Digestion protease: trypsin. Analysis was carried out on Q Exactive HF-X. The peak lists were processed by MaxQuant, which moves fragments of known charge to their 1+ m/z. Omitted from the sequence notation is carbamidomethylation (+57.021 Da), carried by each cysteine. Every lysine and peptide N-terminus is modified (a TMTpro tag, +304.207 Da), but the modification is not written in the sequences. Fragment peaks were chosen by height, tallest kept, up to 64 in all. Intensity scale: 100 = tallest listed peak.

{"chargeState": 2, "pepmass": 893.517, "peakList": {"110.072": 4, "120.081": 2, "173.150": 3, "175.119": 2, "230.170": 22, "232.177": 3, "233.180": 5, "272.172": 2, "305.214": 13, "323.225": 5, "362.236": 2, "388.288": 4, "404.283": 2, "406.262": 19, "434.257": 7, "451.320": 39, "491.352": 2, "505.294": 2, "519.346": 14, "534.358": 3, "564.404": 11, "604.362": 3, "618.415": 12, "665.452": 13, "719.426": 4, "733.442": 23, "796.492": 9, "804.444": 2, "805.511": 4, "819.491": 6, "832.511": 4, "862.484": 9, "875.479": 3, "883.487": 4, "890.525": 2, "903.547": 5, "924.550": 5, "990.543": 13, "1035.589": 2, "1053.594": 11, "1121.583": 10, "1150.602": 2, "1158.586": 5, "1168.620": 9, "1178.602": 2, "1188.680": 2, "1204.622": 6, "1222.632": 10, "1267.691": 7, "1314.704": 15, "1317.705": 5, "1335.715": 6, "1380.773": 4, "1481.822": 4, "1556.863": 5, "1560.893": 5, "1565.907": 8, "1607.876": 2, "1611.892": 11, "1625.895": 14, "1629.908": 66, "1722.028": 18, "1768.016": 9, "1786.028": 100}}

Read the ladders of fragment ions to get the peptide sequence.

The precursor, m/z 893.517 with charge state 2+, has neutral mass 1785.019 Da.

y ladder as read from the C-terminus, with water plus a proton (19.018) as the base:
y1 451.320: +432.302 = K(+304.21)
y2 564.404: +113.084 = L/I
y3 665.452: +101.048 = T
y4 796.492: +131.040 = M
y5 924.550: +128.058 = Q
y6 1053.594: +129.044 = E
y7 1168.620: +115.026 = D
y8 1267.691: +99.071 = V
y9 1380.773: +113.082 = L/I
Delta mass, final y ion to intact peptide (MH+): 405.25 = T with the terminal +304.21

b series | from N-terminus | start H+ (1.007):
b1 406.262: +405.255 = T with the terminal +304.21
b2 519.346: +113.084 = L/I
b3 618.415: +99.069 = V
b4 733.442: +115.027 = D
b5 862.484: +129.042 = E
b6 990.543: +128.059 = Q
b7 1121.583: +131.040 = M
b8 1222.632: +101.049 = T
b9 1335.715: +113.083 = L/I
MH+ less water exceeds the last b ion by 432.30, corresponding to K(+304.21)

The peptide comes out as TIVDEQMTLK, calculated mass 1785.020 Da. The mass differences alone cannot distinguish L from I.

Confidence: high
Fragment annotation: 305.214 [intact tag] | 406.262 [b1] | 451.320 [y1] | 491.352 [a2] | 519.346 [b2] | 564.404 [y2] | 618.415 [b3] | 665.452 [y3] | 733.442 [b4] | 796.492 [y4] | 862.484 [b5] | 924.550 [y5] | 990.543 [b6] | 1035.589 [y6-18] | 1053.594 [y6] | 1121.583 [b7] | 1150.602 [y7-18] | 1168.620 [y7] | 1204.622 [b8-18] | 1222.632 [b8] | 1267.691 [y8] | 1317.705 [b9-18] | 1335.715 [b9] | 1380.773 [y9] | 1786.028 [precursor]